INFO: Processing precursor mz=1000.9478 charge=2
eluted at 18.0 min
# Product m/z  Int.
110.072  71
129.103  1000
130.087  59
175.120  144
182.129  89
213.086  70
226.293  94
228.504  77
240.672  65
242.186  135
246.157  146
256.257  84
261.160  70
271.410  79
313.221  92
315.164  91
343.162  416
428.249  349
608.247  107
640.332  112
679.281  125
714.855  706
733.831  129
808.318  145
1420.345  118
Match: IKADPDGPEAQAEAC(+57.02)SGER (confidence 90%)
Molecular formula: C80H129N25O33S
Calculated mass: 1999.8905 Da
Precursor mass error: -4.7 ppm
Protein: H/ACA ribonucleoprotein complex subunit 2 (NHP2, Q9NX24)
Position in protein: 4-22
Species: Homo sapiens
Explained peaks:
175.120 → y1
608.247 → y5
679.281 → y6
808.318 → y7
242.186 → b2
313.221 → b3
428.249 → b4
640.332 → b6
315.164 → internal KAD

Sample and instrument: The sample was taken from Homo sapiens. Experimental condition: strain: HEK293T; material: cells; treatment: RAD52-FLAG bait; extract: anti-FLAG immunoprecipitation. Digestion protease: trypsin. Mass spectrometer Q Exactive, fragmentation HCD.